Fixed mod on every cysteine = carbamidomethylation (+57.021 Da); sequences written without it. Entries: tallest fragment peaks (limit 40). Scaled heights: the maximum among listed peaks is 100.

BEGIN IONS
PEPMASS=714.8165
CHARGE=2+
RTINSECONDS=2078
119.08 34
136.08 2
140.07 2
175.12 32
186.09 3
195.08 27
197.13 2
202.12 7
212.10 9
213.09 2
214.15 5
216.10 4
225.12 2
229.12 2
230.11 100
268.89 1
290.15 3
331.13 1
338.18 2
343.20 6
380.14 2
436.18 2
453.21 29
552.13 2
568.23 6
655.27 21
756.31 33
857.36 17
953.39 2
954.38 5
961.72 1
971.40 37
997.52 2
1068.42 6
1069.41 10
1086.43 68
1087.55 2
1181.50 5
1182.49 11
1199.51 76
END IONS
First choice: TQIQDTSSDYDR, probability 0.60 / TQIDQTSSDYDR, probability 0.35
The peaks leave doubt about the order of one residue pair.
Annotation (first sequence):
175.12 y1
290.15 y2
453.21 y3
568.23 y4
655.27 y5
1086.43 y9
1199.51 y10
230.11 b2
343.20 b3
436.18 y3-NH3
1068.42 y9-H2O
1069.41 y9-NH3
1181.50 y10-H2O
1182.49 y10-NH3
212.10 b2-H2O
213.09 b2-NH3
202.12 a2
136.08 Y immonium

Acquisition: Digest: trypsin. Acquired on Orbitrap Fusion Lumos.